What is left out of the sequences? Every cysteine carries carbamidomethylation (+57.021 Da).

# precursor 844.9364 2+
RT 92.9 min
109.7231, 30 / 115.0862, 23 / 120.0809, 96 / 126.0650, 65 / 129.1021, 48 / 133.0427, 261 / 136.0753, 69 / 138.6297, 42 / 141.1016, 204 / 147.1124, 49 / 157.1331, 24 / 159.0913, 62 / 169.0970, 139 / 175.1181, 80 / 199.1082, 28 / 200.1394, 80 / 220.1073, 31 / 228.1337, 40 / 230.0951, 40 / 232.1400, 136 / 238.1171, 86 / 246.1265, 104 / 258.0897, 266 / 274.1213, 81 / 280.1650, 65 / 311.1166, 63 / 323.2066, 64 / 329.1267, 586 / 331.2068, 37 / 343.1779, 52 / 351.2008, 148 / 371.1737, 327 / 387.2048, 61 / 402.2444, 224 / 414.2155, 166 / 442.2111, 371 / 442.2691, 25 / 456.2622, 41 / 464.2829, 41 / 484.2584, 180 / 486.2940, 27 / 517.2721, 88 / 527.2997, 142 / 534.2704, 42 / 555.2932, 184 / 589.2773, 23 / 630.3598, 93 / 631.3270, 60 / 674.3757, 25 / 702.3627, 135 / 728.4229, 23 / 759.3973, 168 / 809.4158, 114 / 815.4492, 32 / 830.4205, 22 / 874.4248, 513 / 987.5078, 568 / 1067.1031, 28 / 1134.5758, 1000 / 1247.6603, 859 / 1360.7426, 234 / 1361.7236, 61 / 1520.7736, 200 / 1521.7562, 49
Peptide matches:
#1 APCILFIDEIDAVGR | 99%
Chemical formula: C75H121N19O23S; Monoisotopic mass: 1687.8603 Da; Explained intensity: 86%; Cleavages seen: 14 of 14
Ions assigned:
immonium F 120.0809
immonium C(cam) 133.0427
a2+ 141.1016
b2+ 169.0970
y1+ 175.1181
int(AVG) 228.1337
int(PC-CO) 230.0951
y2+ 232.1400
int(CI-CO) 246.1265
int(PC) 258.0897
int(CI) 274.1213
b3-H2O+ 311.1166
b3+ 329.1267
y3+ 331.2068
int(PCI) 371.1737
int(CIL) 387.2048
y4+ 402.2444
a4+ 414.2155
b4+ 442.2111
int(PCIL) 484.2584
y5+ 517.2721
a5+ 527.2997
int(CILF) 534.2704
b5+ 555.2932
y6+ 630.3598
int(PCILF) 631.3270
b6+ 702.3627
y7+ 759.3973
y14++ 809.4158
b7+ 815.4492
y8+ 874.4248
y9+ 987.5078
y10+ 1134.5758
y11+ 1247.6603
y12+ 1360.7426
y13+ 1520.7736

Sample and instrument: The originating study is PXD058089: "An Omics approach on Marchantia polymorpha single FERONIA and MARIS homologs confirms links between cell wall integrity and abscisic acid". The sample analysed here came from Marchantia polymorpha. The proteins underwent trypsin digestion. Fragmentation was carried out by HCD, with Q Exactive Plus as the instrument.